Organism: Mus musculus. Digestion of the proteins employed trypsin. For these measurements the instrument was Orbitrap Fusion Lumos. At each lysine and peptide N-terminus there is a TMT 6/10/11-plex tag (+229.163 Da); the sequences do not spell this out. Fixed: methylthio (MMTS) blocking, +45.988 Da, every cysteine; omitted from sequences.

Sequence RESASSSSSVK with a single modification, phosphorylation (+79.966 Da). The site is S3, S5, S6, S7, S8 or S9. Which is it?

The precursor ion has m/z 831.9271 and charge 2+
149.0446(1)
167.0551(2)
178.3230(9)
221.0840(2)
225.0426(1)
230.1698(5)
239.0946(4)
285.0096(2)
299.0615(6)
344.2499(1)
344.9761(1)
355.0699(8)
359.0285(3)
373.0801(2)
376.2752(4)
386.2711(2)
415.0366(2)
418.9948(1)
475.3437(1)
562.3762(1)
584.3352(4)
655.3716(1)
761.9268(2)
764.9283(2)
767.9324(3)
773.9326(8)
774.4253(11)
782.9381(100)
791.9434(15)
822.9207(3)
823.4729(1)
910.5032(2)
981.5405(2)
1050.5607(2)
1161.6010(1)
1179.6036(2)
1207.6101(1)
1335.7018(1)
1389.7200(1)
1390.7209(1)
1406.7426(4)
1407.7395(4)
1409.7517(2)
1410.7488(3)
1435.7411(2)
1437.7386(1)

site: S3 | peptide: RES(ph)ASSSSSVK. For y7 at 910.5032 and y8 at 981.5405, S3 gives a match and placement on S5 gives none. The signal assigned to y6 at 823.4729, y7 at 910.5032 and y8 at 981.5405 is compatible with S3 and not with S6. Take y6 at 823.4729, y7 at 910.5032 and y8 at 981.5405: this evidence fits S3 and not S7.

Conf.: 99%
Explained peaks: 782.9381 (precursor-H3PO4++), 230.1698 (cleaved tag), 584.3352 (b3-H3PO4), 376.2752 (y1), 822.9207 (precursor-H2O++), 386.2711 (b1), 981.5405 (y8), 1050.5607 (y9-H3PO4), 910.5032 (y7), 1179.6036 (y10-H3PO4), 562.3762 (y3), 655.3716 (b4-H3PO4), 475.3437 (y2), 823.4729 (y6)